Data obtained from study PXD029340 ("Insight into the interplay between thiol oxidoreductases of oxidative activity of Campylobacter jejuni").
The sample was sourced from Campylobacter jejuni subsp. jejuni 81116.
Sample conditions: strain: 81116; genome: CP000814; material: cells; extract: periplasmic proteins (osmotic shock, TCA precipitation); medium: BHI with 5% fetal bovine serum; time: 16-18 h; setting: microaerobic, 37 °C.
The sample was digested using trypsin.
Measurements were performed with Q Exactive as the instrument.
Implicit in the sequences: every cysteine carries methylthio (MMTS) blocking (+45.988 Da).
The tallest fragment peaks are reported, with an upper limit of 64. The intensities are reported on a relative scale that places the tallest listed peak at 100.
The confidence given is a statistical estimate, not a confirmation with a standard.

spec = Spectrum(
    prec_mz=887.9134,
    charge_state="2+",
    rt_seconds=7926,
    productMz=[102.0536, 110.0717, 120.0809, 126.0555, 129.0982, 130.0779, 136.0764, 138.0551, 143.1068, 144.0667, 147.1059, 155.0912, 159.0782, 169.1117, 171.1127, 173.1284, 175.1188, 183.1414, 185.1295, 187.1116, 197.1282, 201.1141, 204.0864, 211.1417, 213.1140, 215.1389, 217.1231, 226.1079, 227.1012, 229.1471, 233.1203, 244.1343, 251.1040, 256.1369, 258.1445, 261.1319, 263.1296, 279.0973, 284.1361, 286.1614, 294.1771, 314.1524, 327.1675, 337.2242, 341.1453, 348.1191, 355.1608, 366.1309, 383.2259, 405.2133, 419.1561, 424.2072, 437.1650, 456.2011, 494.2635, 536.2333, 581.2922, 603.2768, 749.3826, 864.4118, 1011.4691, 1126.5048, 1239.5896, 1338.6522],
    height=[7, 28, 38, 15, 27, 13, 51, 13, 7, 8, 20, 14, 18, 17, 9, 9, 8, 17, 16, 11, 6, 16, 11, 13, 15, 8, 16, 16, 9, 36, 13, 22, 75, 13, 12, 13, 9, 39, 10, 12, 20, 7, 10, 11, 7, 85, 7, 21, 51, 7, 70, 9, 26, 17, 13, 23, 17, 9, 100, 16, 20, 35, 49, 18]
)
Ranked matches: {"DYSAVIDFDPASAEFK": "99%"}
Mass error: +1.4 ppm | Explained intensity: 58% | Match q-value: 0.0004 | Observed mass: 1773.812 Da | Stretches of unproven order: D1-Y2, P10-A11, A13-E14, F15-K16
Annotation: imm E (102.0536) | imm F (120.0809) | imm Y (136.0764) | internal SA (159.0782) | internal AV (171.1127) | a2 (251.1040) | internal SAV (258.1445) | b2 (279.0973) | y2 (294.1771) | internal PASA (327.1675) | b3-H2O (348.1191) | b3 (366.1309) | y3-H2O (405.2133) | b4-H2O (419.1561) | b4 (437.1650) | y4 (494.2635) | b5 (536.2333) | y5 (581.2922) | internal PASAEF (603.2768) | y7 (749.3826) | y8 (864.4118) | y9 (1011.4691) | y10 (1126.5048) | y11 (1239.5896) | y12 (1338.6522)